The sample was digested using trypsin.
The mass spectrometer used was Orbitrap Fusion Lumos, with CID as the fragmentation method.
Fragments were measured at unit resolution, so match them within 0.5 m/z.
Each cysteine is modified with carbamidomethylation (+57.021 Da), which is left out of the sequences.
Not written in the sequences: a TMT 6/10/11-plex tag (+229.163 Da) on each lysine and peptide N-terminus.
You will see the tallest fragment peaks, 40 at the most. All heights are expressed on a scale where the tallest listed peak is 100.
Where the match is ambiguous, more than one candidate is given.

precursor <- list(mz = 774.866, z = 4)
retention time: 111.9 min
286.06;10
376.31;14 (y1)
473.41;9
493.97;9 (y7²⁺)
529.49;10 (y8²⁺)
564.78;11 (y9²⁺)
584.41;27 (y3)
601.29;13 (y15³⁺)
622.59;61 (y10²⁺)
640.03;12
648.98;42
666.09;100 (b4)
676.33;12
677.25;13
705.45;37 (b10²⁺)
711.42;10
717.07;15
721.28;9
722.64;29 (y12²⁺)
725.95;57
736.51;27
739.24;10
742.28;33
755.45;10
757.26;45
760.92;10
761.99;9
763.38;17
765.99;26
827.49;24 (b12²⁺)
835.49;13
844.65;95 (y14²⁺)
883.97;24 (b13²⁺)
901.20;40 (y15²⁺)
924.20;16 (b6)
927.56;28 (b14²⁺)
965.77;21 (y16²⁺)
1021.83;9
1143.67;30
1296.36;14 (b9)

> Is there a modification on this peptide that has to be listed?
Yes. Modification(s): phosphorylation on S2.

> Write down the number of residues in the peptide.
24 amino acid residues.

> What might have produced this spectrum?
GS(ph)PDEENEEIEDLSDAAFAALHAK
Estimated probability: 0.99

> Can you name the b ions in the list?
b4, b6, b9, b10, b12, b13 and b14.

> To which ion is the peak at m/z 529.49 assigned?
m/z 529.49 is due to y8²⁺, that is, the last 8 residues (AFAALHAK), charge 2+.